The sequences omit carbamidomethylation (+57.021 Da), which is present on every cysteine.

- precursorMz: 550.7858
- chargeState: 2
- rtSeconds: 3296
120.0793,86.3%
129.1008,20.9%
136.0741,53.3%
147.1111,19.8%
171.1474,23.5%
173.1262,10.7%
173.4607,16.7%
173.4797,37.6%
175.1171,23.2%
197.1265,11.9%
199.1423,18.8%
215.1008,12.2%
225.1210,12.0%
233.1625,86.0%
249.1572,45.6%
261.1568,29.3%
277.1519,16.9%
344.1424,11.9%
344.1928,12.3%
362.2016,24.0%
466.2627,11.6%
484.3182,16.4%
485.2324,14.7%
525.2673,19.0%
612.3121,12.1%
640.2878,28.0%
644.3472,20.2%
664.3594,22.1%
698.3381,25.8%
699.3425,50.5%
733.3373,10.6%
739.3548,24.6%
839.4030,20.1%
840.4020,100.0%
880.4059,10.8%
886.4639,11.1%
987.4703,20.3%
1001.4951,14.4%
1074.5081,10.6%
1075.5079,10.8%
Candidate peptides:
1) LFTVDYSQK, 0.99
Mods: none; Bond coverage: 7 of 8; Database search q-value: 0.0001; Residues whose order the peaks leave open: S7-Q8
Fragment ions: y1 (147.1111) | y4 (525.2673) | y5 (640.2878) | y7 (840.4020) | y8 (987.4703) | b2 (261.1568) | b3 (362.2016) | b6 (739.3548) | y1-H2O (129.1008) | y8-H2O^2 (485.2324) | b3-H2O (344.1928) | a2 (233.1625) | int(VD) (215.1008) | Imm-F (120.0793) | Imm-Y (136.0741)

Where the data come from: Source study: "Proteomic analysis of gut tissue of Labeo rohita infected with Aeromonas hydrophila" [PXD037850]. The biological source of the sample is Labeo rohita. For digestion, trypsin was used. The instrument was Orbitrap Fusion, and the fragmentation method was HCD.